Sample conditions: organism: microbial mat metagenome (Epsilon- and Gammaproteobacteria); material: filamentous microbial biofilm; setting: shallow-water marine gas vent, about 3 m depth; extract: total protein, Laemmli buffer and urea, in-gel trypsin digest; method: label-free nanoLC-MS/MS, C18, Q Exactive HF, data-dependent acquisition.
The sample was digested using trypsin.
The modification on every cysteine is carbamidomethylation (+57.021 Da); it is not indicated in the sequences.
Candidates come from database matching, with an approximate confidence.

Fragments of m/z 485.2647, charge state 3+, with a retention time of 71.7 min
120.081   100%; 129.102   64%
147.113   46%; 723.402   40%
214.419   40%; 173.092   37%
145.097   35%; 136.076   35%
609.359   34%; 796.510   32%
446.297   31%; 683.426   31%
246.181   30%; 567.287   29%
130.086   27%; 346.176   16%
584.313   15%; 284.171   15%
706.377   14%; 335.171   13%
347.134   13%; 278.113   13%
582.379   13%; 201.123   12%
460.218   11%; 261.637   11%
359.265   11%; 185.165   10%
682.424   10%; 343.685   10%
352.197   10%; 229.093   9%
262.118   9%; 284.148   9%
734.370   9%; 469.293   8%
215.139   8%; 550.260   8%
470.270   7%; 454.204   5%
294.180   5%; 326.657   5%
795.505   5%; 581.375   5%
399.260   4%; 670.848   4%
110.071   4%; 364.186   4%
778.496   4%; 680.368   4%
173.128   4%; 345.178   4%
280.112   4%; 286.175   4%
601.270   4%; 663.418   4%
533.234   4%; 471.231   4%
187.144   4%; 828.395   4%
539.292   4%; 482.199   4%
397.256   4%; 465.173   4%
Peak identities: 147.113 y1; 246.181 y2; 359.265 y3; 446.297 y4; 609.359 y5; 723.402 y6; 670.848 y11^2; 470.270 b4; 584.313 b5; 129.102 y1-H2O; 130.086 y1-NH3; 215.139 y4-NH3^2; 706.377 y6-NH3; 567.287 b5-NH3; 284.148 b5-NH3^2; 828.395 b7-NH3; 173.128 int(SL-CO); 201.123 int(SL); 229.093 int(NN); 262.118 int(NF); 278.113 int(NY); 346.176 int(YSL-H2O); 364.186 int(YSL); 471.231 int(KNNN); 120.081 immonium F; 136.076 immonium Y
Peptide matches:
1. IKNNNFNYSLVK [0.99]
Formula: C66H104N18O19
Precursor mass error: -0.2 ppm
Intensity explained: 59%
Backbone bonds with an ion: 9 of 11
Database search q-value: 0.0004
Observed mass: 1452.772 Da
Residues the ladder does not order: K2-N4
Likely interfering peptide: TALTLALHK, 2+, precursor 484.30. Ions: 173.092 b2; 284.171 y2; 286.175 b3; 397.256 y3; 581.375 y5; 682.424 y6; 795.505 y7